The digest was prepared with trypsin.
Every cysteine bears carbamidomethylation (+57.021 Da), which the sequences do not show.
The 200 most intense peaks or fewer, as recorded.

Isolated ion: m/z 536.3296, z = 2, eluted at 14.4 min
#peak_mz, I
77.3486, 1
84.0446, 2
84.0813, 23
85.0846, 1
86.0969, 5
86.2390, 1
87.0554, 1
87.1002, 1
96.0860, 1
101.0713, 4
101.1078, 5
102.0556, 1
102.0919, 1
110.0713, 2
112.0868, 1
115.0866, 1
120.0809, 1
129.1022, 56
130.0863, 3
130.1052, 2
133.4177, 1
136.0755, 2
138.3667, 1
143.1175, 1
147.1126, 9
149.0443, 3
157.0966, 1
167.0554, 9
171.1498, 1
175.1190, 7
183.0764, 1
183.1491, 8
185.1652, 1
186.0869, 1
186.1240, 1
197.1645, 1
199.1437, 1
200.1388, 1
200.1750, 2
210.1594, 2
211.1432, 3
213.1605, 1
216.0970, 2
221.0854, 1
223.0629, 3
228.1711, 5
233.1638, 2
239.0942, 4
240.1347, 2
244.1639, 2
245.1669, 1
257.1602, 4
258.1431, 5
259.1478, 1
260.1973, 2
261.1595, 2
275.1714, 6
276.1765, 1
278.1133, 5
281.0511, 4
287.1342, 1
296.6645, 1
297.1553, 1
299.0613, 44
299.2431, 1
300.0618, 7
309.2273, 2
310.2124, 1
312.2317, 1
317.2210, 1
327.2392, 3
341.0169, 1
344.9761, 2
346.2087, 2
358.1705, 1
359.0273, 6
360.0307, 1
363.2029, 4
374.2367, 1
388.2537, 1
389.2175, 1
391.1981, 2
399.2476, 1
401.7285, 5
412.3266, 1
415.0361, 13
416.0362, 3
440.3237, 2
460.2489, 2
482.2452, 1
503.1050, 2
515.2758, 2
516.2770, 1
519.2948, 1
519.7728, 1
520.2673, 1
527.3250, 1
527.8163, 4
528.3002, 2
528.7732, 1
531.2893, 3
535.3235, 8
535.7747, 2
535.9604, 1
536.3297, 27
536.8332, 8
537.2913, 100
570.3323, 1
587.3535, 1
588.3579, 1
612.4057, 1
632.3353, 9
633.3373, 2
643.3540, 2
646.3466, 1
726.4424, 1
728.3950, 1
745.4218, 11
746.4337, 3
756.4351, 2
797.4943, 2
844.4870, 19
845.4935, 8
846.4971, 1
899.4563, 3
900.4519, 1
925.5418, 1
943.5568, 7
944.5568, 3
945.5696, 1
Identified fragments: 84.04 is Q-NH3 immonium, 84.08 is K-NH3 immonium, 85.08 is K-NH3 immonium M+1, 86.10 is L/I immonium, 87.06 is N immonium, 87.10 is L/I immonium M+1, 101.07 is Q immonium, 101.11 is a1, 129.10 is y1-H2O, 130.09 is y1-NH3, 130.11 is y1-H2O M+1, 147.11 is y1, 200.18 is a2, 210.16 is b2-H2O, 211.14 is b2-NH3, 228.17 is b2, 257.16 is y2-H2O, 258.14 is y2-NH3, 259.15 is y2-NH3 M+1, 275.17 is y2, 276.18 is y2 M+1, 287.13 is internal TAN, 299.24 is a3, 309.23 is b3-H2O, 310.21 is b3-NH3, 327.24 is b3, 346.21 is y3, 358.17 is internal TANA, 399.25 is b8++, 412.33 is a4, 440.32 is b4, 460.25 is y4, 527.33 is parent-H2O++, 527.82 is parent-NH3++, 531.29 is y5, 536.33 is parent++, 536.83 is parent++ M+1, 612.41 is b6, 632.34 is y6, 633.34 is y6 M+1, 728.40 is y7-NH3, 745.42 is y7, 797.49 is b8, 844.49 is y8, 845.49 is y8 M+1, 846.50 is y8 M+2, 925.54 is b9, 943.56 is y9, 944.56 is y9 M+1
Possible identities:
1. KVVLTANAQK (0.99)
Modified residues: none
Formula: C47H86N14O14
Backbone bonds with an ion: 9 of 9
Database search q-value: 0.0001
Observed mass: 1070.645 Da